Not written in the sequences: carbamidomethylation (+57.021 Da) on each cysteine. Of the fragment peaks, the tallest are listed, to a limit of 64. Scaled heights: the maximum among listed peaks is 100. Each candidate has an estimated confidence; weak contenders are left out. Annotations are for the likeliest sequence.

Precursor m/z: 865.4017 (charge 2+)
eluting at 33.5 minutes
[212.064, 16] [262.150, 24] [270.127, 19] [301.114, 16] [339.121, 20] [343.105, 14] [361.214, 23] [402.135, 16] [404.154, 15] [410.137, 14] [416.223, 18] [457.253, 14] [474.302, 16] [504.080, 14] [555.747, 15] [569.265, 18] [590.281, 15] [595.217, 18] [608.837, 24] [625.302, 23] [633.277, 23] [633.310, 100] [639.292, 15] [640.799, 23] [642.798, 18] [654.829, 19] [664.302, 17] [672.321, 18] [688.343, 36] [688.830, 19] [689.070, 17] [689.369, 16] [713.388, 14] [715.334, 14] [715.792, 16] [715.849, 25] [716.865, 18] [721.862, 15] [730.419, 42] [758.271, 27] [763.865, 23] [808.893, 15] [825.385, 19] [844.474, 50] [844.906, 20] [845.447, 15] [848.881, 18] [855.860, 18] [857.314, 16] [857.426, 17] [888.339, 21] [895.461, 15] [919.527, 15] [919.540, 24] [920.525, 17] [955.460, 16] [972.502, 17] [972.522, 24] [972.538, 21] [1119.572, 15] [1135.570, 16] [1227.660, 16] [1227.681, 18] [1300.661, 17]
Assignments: 262.15 is y2 +SR, 361.21 is y3 +V, 474.30 is y4 +I, 730.42 is y6 +QQ, 844.47 is y7 +N, 972.52 is y8 +Q, 1135.57 is y9 +Y, 301.11 is b4, 595.22 is b6 +MY, 758.27 is b7 +Y, 713.39 is y6-NH3, 212.06 is b3-H2O
Interpretation: DGGAMYYQNQQIVSR
Conf.: almost certain, 99%
Lower-ranked matches: -
PTMs: none
Formula: C73H112N22O25S
Theoretical neutral mass: 1728.7890 Da
Precursor error: -0.1 ppm
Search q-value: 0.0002
Taxon: Candidatus Lokiarchaeum
Measured neutral mass: 1728.789 Da

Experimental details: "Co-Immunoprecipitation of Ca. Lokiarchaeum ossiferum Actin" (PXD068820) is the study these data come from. Species sampled: Candidatus Lokiarchaeum ossiferum. Proteins were digested with trypsin. Instrument | timsTOF HT.